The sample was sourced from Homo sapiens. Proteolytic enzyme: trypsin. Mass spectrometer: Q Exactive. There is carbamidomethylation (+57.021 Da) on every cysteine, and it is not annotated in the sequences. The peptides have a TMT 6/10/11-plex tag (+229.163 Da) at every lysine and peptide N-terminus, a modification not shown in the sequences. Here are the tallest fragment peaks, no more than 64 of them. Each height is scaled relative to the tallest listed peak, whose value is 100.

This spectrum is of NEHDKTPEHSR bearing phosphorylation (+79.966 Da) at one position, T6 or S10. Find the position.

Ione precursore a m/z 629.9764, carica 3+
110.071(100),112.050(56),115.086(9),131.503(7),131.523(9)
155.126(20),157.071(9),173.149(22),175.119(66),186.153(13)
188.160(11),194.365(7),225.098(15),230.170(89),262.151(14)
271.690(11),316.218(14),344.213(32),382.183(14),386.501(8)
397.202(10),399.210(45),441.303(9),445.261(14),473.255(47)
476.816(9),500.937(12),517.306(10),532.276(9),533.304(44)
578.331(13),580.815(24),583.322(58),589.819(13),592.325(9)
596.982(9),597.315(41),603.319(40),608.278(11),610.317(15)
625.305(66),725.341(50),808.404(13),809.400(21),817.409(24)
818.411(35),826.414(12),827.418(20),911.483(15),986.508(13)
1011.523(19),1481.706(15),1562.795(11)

The peptide is NEHDKT[+79.9663]PEHSR; the site is T6. The signal assigned to y2 at 262.151, y3 at 399.210 and y5 at 625.305 is compatible with T6 and not with S10.

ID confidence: near certain
Fragment assignments: [(175.119, "y1"), (262.151, "y2"), (399.210, "y3"), (625.305, "y5"), (344.213, "b1"), (473.255, "b2"), (610.317, "b3"), (725.341, "b4"), (382.183, "y3-NH3"), (608.278, "y5-NH3"), (533.304, "y7-H3PO4++"), (583.322, "b6-H3PO4++"), (316.218, "a1"), (445.261, "a2"), (597.315, "precursor-H3PO4+++"), (225.098, "int(HS)"), (110.071, "imm. H"), (230.170, "tag ion")]